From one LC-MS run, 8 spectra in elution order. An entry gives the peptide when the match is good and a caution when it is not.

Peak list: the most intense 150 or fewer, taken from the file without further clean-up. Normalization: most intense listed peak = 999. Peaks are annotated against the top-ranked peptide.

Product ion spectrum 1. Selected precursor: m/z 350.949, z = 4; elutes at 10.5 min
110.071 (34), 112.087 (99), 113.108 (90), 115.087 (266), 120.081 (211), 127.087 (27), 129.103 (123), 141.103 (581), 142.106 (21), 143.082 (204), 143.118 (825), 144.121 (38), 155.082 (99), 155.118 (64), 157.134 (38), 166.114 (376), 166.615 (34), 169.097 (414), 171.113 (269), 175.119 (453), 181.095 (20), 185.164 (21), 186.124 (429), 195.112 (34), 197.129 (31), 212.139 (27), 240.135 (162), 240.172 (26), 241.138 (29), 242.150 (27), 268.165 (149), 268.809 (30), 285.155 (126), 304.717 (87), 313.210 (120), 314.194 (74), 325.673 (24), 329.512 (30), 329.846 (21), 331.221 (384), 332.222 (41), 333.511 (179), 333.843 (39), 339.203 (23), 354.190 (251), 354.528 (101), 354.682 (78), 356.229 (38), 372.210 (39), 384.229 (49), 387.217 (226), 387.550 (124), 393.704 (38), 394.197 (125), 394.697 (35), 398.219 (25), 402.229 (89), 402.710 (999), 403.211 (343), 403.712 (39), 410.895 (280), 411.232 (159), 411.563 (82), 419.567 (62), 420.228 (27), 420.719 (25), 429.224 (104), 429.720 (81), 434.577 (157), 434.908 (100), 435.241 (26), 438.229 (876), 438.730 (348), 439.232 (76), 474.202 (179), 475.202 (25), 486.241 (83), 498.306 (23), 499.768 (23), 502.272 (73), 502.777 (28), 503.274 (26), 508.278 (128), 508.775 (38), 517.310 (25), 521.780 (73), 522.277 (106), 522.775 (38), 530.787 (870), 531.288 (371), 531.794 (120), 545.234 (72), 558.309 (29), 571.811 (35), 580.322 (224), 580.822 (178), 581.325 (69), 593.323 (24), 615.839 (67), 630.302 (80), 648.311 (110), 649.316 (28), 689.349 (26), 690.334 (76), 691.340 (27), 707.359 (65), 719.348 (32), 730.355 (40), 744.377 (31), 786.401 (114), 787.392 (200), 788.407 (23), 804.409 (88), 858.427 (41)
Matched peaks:
m/z 175.119: y1
m/z 331.221: y2
m/z 166.114: y2++
m/z 325.673: y5++
m/z 707.359: y6
m/z 804.409: y7
m/z 402.710: y7++
m/z 268.809: y7+++
m/z 438.229: y8++
m/z 530.787: y9++
m/z 580.322: y10++
m/z 387.217: y10+++
m/z 615.839: y11++
m/z 410.895: y11+++
m/z 434.577: y12+++
m/z 171.113: b2
m/z 242.150: b3
m/z 313.210: y2-H2O
m/z 314.194: y2-NH3
m/z 429.224: y3-NH3
m/z 486.241: y4-NH3
m/z 689.349: y6-H2O
m/z 690.334: y6-NH3
m/z 786.401: y7-H2O
m/z 787.392: y7-NH3
m/z 393.704: y7-H2O++
m/z 394.197: y7-NH3++
m/z 858.427: y8-NH3
m/z 429.720: y8-NH3++
m/z 521.780: y9-H2O++
m/z 522.277: y9-NH3++
m/z 571.811: y10-NH3++
m/z 339.203: b7-NH3++
m/z 143.118: a2
m/z 115.087: internal-AA-CO
m/z 127.087: internal-PG-CO
m/z 141.103: internal-AP-CO
m/z 143.082: internal-AA
m/z 155.082: internal-PG
m/z 169.097: internal-AP
m/z 356.229: internal-AVK[Carbamidomethyl]
m/z 474.202: internal-PGFGD
m/z 630.302: internal-PGFGDR
m/z 112.087: Imm-R-NH3
m/z 120.081: Imm-F
m/z 142.106: internal-AP-CO isotope
m/z 144.121: a2 isotope
m/z 166.615: y2++ isotope
m/z 332.222: y2 isotope
m/z 387.550: y10+++ isotope
m/z 394.697: y7-NH3++ isotope
m/z 403.211: y7++ isotope
m/z 403.712: y7++ 2nd isotope
m/z 411.232: y11+++ isotope
m/z 411.563: y11+++ 2nd isotope
m/z 434.908: y12+++ isotope
m/z 435.241: y12+++ 2nd isotope
m/z 438.730: y8++ isotope
m/z 439.232: y8++ 2nd isotope
m/z 475.202: internal-PGFGD isotope
m/z 522.775: y9-NH3++ isotope
m/z 531.288: y9++ isotope
m/z 531.794: y9++ 2nd isotope
m/z 580.822: y10++ isotope
m/z 581.325: y10++ 2nd isotope
m/z 691.340: y6-NH3 isotope
Best candidate: VAAVK[Carbamidomethyl]APGFGDRR (75%)
Precursor neutral mass: 1399.767 Da

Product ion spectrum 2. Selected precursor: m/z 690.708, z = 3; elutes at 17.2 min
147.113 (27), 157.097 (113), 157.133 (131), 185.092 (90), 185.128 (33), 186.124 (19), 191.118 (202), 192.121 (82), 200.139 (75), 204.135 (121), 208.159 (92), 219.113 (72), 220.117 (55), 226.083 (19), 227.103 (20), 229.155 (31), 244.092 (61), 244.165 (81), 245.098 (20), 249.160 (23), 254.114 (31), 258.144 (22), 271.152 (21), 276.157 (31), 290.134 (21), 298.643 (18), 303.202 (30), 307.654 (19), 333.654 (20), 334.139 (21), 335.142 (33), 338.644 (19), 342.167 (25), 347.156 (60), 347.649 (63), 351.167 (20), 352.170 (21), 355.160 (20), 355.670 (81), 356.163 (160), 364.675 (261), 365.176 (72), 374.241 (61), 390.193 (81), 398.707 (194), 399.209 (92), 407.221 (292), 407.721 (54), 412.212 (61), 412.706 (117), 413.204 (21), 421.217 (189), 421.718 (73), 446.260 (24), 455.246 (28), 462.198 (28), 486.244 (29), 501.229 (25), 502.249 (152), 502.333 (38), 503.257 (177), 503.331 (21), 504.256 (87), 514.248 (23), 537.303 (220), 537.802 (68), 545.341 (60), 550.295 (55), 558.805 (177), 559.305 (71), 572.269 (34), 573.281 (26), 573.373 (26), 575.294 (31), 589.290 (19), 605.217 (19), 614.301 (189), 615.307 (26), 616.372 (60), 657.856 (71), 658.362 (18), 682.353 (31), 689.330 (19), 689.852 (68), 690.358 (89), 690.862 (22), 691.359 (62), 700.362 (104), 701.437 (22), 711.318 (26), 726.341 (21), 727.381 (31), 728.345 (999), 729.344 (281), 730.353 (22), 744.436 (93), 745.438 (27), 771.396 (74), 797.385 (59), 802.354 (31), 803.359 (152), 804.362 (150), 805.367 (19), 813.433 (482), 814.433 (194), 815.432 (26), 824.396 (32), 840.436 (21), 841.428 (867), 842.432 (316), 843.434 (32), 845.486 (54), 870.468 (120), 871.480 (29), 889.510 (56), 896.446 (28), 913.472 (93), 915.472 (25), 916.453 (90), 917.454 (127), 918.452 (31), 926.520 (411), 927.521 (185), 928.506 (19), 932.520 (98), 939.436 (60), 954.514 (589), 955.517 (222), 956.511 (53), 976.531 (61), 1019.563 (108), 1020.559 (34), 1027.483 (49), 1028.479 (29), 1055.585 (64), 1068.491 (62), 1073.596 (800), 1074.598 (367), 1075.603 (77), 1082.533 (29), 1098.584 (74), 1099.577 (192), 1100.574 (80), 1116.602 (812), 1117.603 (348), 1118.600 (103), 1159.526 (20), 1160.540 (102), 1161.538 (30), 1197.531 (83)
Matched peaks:
m/z 147.113: y1
m/z 204.135: y2
m/z 303.202: y3
m/z 374.241: y4
m/z 545.341: y5
m/z 616.372: y6
m/z 744.436: y8
m/z 845.486: y9
m/z 932.520: y10
m/z 1116.602: y12
m/z 558.805: y12++
m/z 271.152: b3
m/z 486.244: b6
m/z 614.301: b7
m/z 307.654: b7++
m/z 728.345: b8
m/z 364.675: b8++
m/z 841.428: b9
m/z 421.217: b9++
m/z 954.514: b10
m/z 186.124: y2-H2O
m/z 1098.584: y12-H2O
m/z 1099.577: y12-NH3
m/z 550.295: y12-NH3++
m/z 711.318: b8-NH3
m/z 355.670: b8-H2O++
m/z 356.163: b8-NH3++
m/z 824.396: b9-NH3
m/z 412.212: b9-H2O++
m/z 412.706: b9-NH3++
m/z 840.436: b18-NH3++
m/z 813.433: a9
m/z 926.520: a10
m/z 157.097: internal-VG
m/z 185.092: internal-PS
m/z 501.229: internal-PSSTGA
m/z 365.176: b8++ isotope
m/z 413.204: b9-NH3++ isotope
m/z 421.718: b9++ isotope
m/z 559.305: y12++ isotope
m/z 615.307: b7 isotope
m/z 729.344: b8 isotope
m/z 730.353: b8 2nd isotope
m/z 745.438: y8 isotope
m/z 814.433: a9 isotope
m/z 815.432: a9 2nd isotope
m/z 842.432: b9 isotope
m/z 843.434: b9 2nd isotope
m/z 927.521: a10 isotope
m/z 955.517: b10 isotope
m/z 1100.574: y12-NH3 isotope
m/z 1117.603: y12 isotope
m/z 1118.600: y12 2nd isotope
Best candidate: GGRGASQNIIPSSTGAAK[Carbamyl]AVGK (90%)
Calculated mass: 2069.0978 Da; Share of listed intensity explained: 56%; Precursor neutral mass: 2069.102 Da

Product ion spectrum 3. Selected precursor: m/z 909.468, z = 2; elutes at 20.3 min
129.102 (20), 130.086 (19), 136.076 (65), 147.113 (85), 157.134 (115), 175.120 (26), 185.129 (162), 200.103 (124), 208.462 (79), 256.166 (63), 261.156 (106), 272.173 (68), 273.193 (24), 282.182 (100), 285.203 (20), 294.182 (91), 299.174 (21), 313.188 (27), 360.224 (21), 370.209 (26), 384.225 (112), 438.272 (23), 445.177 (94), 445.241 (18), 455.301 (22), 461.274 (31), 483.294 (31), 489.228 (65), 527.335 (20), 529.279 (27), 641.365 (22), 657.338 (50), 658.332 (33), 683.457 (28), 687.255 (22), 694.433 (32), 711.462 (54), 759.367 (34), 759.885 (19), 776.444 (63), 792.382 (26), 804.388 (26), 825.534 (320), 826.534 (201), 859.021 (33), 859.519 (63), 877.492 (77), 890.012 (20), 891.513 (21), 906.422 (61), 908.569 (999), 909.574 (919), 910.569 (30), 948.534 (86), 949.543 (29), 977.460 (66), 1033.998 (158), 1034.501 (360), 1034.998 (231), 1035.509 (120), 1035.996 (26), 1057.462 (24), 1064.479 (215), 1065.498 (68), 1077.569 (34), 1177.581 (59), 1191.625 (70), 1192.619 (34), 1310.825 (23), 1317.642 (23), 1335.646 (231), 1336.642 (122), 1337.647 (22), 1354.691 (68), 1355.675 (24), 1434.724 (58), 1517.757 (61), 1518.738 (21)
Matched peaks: none
Best candidate: no peptide assigned
Precursor neutral mass: 1816.921 Da

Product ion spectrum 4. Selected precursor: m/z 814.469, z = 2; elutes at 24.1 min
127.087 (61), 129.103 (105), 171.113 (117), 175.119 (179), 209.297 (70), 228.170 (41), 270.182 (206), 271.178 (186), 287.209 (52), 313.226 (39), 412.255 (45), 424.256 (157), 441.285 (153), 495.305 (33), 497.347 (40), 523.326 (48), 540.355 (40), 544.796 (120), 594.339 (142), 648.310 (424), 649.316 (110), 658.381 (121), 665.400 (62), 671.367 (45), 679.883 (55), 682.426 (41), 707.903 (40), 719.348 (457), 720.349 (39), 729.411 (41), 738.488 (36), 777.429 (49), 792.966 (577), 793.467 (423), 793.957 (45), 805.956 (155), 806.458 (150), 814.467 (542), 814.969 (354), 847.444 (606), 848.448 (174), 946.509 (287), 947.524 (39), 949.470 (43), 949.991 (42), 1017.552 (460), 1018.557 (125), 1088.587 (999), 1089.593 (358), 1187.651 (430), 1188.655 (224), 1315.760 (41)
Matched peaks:
m/z 175.119: y1
m/z 648.310: y6
m/z 719.348: y7
m/z 847.444: y8
m/z 946.509: y9
m/z 1017.552: y10
m/z 1088.587: y11
m/z 544.796: y11++
m/z 1187.651: y12
m/z 679.883: y13++
m/z 729.411: y14++
m/z 171.113: b2
m/z 270.182: b3
m/z 441.285: b4
m/z 540.355: b5
m/z 682.426: b7
m/z 671.367: y13-NH3++
m/z 424.256: b4-NH3
m/z 523.326: b5-NH3
m/z 665.400: b7-NH3
m/z 805.956: precursor-NH3++
m/z 814.467: precursor++
m/z 228.170: internal-VK
m/z 271.178: internal-VK[Carbamyl]
m/z 649.316: y6 isotope
m/z 720.349: y7 isotope
m/z 806.458: precursor-NH3++ isotope
m/z 814.969: precursor++ isotope
m/z 848.448: y8 isotope
m/z 1018.557: y10 isotope
m/z 1089.593: y11 isotope
m/z 1188.655: y12 isotope
Best candidate: GIVK[Carbamyl]VAAVKAPGFGDR (90%)
Calculated mass: 1626.9206 Da; Share of listed intensity explained: 78%; Precursor neutral mass: 1626.923 Da

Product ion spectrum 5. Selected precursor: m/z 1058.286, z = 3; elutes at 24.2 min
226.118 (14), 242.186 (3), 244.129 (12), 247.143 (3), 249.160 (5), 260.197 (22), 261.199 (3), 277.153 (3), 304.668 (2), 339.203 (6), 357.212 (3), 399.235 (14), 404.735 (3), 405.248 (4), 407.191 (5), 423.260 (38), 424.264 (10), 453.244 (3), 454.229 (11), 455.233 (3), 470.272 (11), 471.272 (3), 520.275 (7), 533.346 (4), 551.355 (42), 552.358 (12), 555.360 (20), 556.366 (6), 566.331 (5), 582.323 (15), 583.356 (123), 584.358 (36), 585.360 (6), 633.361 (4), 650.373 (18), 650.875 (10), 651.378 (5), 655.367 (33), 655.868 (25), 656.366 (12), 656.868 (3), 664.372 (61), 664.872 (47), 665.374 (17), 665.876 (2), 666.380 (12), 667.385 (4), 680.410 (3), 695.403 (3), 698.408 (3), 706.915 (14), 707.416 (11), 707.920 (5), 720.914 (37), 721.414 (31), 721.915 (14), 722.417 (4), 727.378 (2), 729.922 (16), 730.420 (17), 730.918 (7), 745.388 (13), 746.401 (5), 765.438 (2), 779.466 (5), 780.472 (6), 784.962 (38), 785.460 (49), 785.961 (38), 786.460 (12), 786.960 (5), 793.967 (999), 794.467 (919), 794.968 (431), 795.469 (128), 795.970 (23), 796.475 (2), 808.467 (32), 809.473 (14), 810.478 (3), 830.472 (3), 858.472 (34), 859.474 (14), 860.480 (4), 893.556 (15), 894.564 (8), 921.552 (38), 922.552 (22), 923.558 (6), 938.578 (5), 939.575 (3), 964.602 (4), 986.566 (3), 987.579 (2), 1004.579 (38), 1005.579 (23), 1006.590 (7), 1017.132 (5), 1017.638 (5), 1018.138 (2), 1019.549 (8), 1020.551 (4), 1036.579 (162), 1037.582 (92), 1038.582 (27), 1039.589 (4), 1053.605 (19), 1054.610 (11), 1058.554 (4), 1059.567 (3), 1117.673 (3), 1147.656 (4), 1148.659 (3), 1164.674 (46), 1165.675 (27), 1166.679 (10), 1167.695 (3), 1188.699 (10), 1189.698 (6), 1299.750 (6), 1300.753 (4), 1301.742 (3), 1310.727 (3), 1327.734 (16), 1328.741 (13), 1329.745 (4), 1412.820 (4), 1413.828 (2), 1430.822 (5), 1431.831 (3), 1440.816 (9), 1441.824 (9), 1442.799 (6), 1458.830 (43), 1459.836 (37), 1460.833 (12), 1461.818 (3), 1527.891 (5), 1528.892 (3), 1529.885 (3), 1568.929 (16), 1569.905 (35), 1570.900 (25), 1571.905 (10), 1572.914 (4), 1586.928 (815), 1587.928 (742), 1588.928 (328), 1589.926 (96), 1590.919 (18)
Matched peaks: none
Best candidate: no peptide assigned
Precursor neutral mass: 3171.836 Da

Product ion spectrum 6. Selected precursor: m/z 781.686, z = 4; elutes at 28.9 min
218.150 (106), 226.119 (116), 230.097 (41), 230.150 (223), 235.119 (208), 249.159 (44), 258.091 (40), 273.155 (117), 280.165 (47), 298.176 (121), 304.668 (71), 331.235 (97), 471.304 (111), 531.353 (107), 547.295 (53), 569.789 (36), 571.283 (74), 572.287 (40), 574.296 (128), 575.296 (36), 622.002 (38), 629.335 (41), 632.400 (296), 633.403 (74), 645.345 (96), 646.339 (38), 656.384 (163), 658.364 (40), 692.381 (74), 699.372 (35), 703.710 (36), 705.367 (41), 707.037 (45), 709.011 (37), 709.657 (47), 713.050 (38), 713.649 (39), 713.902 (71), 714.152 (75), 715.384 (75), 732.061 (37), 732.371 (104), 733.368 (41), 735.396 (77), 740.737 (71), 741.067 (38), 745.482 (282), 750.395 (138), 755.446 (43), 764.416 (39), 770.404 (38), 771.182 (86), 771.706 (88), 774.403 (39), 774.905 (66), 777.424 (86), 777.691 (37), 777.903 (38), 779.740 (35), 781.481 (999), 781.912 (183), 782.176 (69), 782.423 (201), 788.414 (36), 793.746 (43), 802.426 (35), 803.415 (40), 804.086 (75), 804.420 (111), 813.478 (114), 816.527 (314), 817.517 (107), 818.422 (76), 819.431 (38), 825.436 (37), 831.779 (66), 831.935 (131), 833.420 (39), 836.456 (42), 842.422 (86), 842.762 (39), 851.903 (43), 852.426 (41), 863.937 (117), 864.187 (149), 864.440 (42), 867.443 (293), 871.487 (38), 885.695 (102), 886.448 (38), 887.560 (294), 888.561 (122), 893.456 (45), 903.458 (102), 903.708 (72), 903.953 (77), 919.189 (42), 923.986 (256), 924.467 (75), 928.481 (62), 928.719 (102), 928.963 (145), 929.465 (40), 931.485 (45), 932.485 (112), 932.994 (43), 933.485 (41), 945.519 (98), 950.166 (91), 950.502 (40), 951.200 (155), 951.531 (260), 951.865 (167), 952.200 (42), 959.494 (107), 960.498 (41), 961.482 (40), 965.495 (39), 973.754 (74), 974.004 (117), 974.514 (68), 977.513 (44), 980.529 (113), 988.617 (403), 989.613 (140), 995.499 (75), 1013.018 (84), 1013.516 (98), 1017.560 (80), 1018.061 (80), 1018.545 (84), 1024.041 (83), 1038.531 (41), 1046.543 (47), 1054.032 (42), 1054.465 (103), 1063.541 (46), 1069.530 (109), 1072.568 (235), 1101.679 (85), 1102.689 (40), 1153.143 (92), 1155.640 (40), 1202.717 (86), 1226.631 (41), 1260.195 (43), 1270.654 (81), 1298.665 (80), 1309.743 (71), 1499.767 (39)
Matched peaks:
m/z 218.150: y2
m/z 331.235: y3
m/z 531.353: y5
m/z 632.400: y6
m/z 745.482: y7
m/z 816.527: y8
m/z 887.560: y9
m/z 988.617: y10
m/z 1101.679: y11
m/z 1202.717: y12
m/z 813.478: y16++
m/z 1017.560: y20++
m/z 1153.143: y23++
m/z 951.200: y28+++
m/z 713.649: y28++++
m/z 273.155: b2
m/z 977.513: b9
m/z 692.381: b13++
m/z 818.422: b15++
m/z 793.746: b23+++
m/z 980.529: y19-NH3++
m/z 802.426: b7-NH3
m/z 959.494: b9-H2O
m/z 777.424: precursor-NH3++++
m/z 547.295: internal-PHVNV
m/z 633.403: y6 isotope
m/z 713.902: y28++++ isotope
m/z 714.152: y28++++ 2nd isotope
m/z 888.561: y9 isotope
m/z 951.531: y28+++ isotope
m/z 951.865: y28+++ 2nd isotope
m/z 952.200: y28+++ 3rd isotope
m/z 960.498: b9-H2O isotope
m/z 989.613: y10 isotope
m/z 1018.061: y20++ isotope
m/z 1102.689: y11 isotope
Best candidate: TK[Carbamyl]PHVNVGTIGHVDHGKTTLTAAITTVLAK (20%) or [Carbamyl]-TKPHVNVGTIGHVDHGKTTLTAAITTVLAK (5%)
Positional isomers that this scan does not fully resolve.
Precursor neutral mass: 3122.715 Da

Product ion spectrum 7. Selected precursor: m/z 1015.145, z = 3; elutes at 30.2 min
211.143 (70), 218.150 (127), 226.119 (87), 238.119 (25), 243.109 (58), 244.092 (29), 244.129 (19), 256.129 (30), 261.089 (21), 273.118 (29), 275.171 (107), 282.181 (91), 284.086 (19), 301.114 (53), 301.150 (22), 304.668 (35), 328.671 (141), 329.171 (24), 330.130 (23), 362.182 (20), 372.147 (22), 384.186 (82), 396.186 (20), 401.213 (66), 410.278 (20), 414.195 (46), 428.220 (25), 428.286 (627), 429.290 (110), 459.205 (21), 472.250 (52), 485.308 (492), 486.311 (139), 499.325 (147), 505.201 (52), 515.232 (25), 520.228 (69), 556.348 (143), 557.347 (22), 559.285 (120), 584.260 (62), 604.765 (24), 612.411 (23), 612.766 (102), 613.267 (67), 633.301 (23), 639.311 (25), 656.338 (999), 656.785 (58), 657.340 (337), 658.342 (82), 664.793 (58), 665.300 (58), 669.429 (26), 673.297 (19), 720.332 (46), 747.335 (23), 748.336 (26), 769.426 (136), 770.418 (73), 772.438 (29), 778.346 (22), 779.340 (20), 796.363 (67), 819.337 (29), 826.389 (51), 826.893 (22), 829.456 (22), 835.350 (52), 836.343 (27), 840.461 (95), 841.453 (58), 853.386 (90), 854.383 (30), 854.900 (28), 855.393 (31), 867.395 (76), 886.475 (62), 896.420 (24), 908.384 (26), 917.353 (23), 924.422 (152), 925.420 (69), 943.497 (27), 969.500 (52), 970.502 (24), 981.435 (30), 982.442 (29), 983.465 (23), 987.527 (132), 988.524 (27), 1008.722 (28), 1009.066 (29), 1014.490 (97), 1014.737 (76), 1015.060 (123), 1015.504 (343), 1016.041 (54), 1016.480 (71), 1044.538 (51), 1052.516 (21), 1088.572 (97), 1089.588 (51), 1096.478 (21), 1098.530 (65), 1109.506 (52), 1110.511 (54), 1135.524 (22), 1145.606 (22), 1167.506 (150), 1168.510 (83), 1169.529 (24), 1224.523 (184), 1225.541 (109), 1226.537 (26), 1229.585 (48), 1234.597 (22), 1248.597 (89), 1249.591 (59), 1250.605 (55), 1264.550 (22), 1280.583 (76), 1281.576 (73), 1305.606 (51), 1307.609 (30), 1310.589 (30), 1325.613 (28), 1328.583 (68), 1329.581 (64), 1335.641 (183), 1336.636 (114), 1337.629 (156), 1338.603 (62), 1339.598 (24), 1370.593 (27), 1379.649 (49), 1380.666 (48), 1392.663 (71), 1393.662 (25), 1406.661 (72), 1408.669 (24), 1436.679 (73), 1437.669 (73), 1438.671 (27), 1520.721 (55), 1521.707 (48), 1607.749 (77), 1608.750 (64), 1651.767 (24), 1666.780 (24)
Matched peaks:
m/z 218.150: y2
m/z 428.286: y4
m/z 499.325: y5
m/z 612.411: y6
m/z 772.438: y7
m/z 886.475: y8
m/z 987.527: y9
m/z 1088.572: y10
m/z 1248.597: y11
m/z 1335.641: y12
m/z 1406.661: y13
m/z 1520.721: y14
m/z 1607.749: y15
m/z 243.109: b3
m/z 505.201: b5
m/z 633.301: b6
m/z 796.363: b7
m/z 867.395: b8
m/z 924.422: b9
m/z 1224.523: b11
m/z 612.766: b11++
m/z 1337.629: b12
m/z 1436.679: b13
m/z 854.900: b16++
m/z 410.278: y4-H2O
m/z 1392.663: y25-NH3++
m/z 778.346: b7-H2O
m/z 779.340: b7-NH3
m/z 1264.550: b23-NH3++
m/z 896.420: a9
m/z 273.118: internal-SNA
m/z 282.181: internal-LAP
m/z 301.150: internal-VSN
m/z 414.195: internal-QD[Carbamidomethyl]I
m/z 459.205: internal-NC[Carbamidomethyl]LA
m/z 429.290: y4 isotope
m/z 613.267: b11++ isotope
m/z 925.420: b9 isotope
m/z 988.524: y9 isotope
m/z 1249.591: y11 isotope
m/z 1336.636: y12 isotope
m/z 1608.750: y15 isotope
Best candidate: GANFDKYAGQD[Carbamidomethyl]IVSNASC[Carbamidomethyl]TTNC[Carbamidomethyl]LAPLAK (30%) or GANFDK[Carbamidomethyl]YAGQDIVSNASC[Carbamidomethyl]TTNC[Carbamidomethyl]LAPLAK (10%)
Positional isomers that this scan does not fully resolve.
Precursor neutral mass: 3042.413 Da

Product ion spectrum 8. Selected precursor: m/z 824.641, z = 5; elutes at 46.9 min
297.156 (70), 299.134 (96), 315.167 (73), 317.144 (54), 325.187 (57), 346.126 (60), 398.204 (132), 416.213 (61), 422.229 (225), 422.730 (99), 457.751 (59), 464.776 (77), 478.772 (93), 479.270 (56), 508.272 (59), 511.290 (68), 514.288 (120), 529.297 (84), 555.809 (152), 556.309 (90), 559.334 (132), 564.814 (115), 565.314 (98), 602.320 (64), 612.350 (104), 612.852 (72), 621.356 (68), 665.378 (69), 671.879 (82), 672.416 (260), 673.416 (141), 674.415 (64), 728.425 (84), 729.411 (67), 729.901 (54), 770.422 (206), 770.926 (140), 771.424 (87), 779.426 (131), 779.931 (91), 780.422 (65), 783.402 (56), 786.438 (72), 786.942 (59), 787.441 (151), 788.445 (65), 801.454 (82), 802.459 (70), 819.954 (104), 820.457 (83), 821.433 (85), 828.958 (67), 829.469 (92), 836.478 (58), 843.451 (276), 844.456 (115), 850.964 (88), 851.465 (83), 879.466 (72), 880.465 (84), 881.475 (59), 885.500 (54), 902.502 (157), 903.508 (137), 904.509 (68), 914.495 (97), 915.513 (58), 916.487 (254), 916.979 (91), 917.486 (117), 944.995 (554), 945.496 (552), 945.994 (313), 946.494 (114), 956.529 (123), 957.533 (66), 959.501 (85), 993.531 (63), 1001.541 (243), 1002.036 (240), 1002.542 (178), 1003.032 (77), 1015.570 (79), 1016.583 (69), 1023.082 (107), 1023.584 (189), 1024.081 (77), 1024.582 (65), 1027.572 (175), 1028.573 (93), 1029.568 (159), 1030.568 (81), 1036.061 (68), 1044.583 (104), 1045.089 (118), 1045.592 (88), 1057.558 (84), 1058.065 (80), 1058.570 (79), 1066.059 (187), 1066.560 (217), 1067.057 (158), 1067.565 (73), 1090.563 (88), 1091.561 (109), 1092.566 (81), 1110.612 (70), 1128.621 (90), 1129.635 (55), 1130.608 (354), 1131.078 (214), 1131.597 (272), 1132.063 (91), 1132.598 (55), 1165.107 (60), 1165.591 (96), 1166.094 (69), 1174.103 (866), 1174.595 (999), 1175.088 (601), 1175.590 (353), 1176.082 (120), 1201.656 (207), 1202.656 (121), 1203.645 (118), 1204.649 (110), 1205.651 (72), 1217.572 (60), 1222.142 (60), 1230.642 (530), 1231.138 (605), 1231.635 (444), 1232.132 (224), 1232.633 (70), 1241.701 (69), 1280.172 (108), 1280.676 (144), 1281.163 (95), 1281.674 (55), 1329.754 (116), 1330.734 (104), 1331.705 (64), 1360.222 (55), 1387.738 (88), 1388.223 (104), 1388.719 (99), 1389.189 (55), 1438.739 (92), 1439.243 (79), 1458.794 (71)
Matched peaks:
m/z 1201.656: y10
m/z 1331.705: y23++
m/z 993.531: y25+++
m/z 843.451: b7
m/z 422.229: b7++
m/z 914.495: b8
m/z 457.751: b8++
m/z 1027.572: b9
m/z 514.288: b9++
m/z 956.529: y8-NH3
m/z 1165.107: y20-H2O++
m/z 422.730: b7++ isotope
m/z 844.456: b7 isotope
m/z 957.533: y8-NH3 isotope
m/z 1028.573: b9 isotope
m/z 1202.656: y10 isotope
Best candidate: M[Oxidation]RLNLAQALIC[Carbamidomethyl]RSDLLLLDEPTNHLDLDAVIWLEK picked at isotope +1 (25%)
Precursor neutral mass: 4118.169 Da (M+1 peak)

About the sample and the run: The protease here was trypsin. Instrument: Q Exactive, HCD.